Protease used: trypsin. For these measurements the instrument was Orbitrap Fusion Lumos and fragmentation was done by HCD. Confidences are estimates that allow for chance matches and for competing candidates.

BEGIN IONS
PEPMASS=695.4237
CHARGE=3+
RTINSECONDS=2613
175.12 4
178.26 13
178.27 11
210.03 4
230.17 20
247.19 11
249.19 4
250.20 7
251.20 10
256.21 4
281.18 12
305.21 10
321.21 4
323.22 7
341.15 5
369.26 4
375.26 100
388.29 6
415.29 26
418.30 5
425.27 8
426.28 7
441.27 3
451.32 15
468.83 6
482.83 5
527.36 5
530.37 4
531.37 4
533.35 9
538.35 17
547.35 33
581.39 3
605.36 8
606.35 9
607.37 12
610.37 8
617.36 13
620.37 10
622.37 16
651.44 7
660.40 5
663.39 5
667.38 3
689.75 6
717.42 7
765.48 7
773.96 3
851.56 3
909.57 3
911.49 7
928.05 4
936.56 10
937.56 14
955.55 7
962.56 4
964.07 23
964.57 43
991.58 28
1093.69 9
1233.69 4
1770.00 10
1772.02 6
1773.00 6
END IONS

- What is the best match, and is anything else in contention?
  [TMTpro]-K[TMTpro]NLEPENLSK[TMTpro] - 0.99

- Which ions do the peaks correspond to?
  b4²⁺ = 547.35, y6 = 991.58, y2 = 538.35, y1 = 451.32, y8²⁺ = 617.36, tag ion = 305.21, b4 = 1093.69, y4 = 765.48, b7²⁺ = 717.42, y3 = 651.44, b2²⁺ = 426.28, parent-NH3³⁺ = 689.75, b3²⁺ = 482.83, internal PEN = 341.15, b6²⁺ = 660.40, b1²⁺ = 369.26, y8 = 1233.69, b2 = 851.56, b8²⁺ = 773.96

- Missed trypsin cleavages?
  1 missed: after K1.

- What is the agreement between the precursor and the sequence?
  The deviation from the calculated m/z of 695.4226 is +1.6 ppm.

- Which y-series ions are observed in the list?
  y1, y2, y3, y4, y6 and y8.

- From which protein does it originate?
  Microsomal triglyceride transfer protein large subunit (Mttp, O08601), residues 313 to 322.